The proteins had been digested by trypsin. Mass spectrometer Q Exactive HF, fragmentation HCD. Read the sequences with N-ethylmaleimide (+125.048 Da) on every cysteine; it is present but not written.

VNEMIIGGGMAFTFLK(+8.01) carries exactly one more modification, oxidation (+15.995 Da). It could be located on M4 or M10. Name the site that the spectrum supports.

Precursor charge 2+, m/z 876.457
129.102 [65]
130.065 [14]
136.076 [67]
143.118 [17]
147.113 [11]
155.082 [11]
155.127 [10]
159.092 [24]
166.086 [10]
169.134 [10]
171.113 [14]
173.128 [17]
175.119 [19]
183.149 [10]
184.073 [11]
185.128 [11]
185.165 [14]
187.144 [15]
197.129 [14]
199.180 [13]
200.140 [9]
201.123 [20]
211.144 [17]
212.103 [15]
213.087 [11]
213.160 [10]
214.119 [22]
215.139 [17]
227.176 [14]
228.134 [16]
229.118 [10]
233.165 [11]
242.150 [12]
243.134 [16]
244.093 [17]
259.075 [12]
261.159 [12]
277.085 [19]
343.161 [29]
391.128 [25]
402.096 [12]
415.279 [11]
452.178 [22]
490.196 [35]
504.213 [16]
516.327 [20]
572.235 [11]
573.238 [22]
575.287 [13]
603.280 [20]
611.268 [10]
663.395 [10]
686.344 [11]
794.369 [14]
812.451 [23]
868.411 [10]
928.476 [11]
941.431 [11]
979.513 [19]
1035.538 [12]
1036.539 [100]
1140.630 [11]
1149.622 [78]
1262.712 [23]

The modification is assigned to M4: VNEM(+15.99)IIGGGMAFTFLK(+8.01). Checked against b4 at 490.196, y10 at 1036.539 and y11 at 1149.622: M4 fits, no fit for M10.

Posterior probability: 90%
Fragment ions: {"1036.539": "y10", "1149.622": "y11", "490.196": "b4", "343.161": "b3", "391.128": "int NEM(+15.99)", "1262.712": "y12", "214.119": "b2", "603.280": "b5", "516.327": "y4", "979.513": "y9", "228.134": "int IGG", "504.213": "int NEM(+15.99)I", "575.287": "a5", "415.279": "y3", "663.395": "y5", "155.127": "y1"}